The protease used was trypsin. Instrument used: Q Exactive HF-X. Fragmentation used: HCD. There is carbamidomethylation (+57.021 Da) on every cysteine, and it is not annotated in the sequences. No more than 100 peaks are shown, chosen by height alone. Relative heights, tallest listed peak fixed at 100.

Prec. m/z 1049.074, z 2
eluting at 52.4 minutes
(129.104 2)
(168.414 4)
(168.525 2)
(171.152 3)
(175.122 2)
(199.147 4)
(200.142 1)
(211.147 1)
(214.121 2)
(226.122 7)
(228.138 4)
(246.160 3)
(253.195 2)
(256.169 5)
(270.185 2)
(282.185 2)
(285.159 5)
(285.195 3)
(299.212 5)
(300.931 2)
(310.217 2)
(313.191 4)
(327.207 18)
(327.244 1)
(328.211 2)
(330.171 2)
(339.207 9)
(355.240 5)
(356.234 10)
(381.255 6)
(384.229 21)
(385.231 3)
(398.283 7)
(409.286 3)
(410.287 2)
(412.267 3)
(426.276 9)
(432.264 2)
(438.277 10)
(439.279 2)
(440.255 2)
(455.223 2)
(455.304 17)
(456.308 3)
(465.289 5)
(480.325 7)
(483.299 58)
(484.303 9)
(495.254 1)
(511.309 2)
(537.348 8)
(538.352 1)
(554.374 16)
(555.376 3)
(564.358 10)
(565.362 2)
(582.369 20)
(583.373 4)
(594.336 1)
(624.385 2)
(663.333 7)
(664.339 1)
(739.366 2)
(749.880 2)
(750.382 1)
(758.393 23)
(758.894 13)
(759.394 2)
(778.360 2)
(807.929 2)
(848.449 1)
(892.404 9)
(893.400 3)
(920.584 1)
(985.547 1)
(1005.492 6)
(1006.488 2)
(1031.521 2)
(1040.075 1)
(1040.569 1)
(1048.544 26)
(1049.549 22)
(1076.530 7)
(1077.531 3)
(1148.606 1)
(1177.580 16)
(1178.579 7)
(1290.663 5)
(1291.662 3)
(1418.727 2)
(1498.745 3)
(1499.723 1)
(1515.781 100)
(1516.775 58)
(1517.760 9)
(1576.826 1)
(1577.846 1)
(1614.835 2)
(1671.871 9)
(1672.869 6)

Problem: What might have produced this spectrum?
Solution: VVAGVGVPQITAINDCASVAR
Posterior probability: 99%

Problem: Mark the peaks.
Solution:
mz,ion
171.152,a2
175.122,y1
199.147,b2
200.142,internal IN-CO
214.121,internal GVG
226.122,internal PQ
228.138,internal IN
246.160,y2
256.169,internal VGV
270.185,b3
285.159,internal AGVG
299.212,a4
313.191,internal GVGV
327.207,b4
328.211,b4 iso1
339.207,internal PQI
398.283,a5
426.276,b5
432.264,y4
438.277,internal VPQI
439.279,internal VPQI iso1
440.255,internal PQIT
455.304,a6
456.308,a6 iso1
465.289,b6-H2O
483.299,b6
484.303,b6 iso1
554.374,a7
555.376,a7 iso1
564.358,b7-H2O
565.362,b7-H2O iso1
582.369,b7
583.373,b7 iso1
624.385,internal PQITAI
663.333,y6
664.339,y6 iso1
749.880,y14-NH3++
750.382,y14-NH3++ iso1
758.393,y14++
758.894,y14++ iso1
759.394,y14++ iso2
778.360,y7
807.929,y15++
892.404,y8
893.400,y8 iso1
1005.492,y9
1006.488,y9 iso1
1040.075,p-H2O++
1040.569,p-H2O++ iso1
1076.530,y10
1077.531,y10 iso1
1177.580,y11
1178.579,y11 iso1
1290.663,y12
1291.662,y12 iso1
1418.727,y13
1498.745,y14-NH3
1515.781,y14
1516.775,y14 iso1
1576.826,b16-H2O
1614.835,y15
1671.871,y16
1672.869,y16 iso1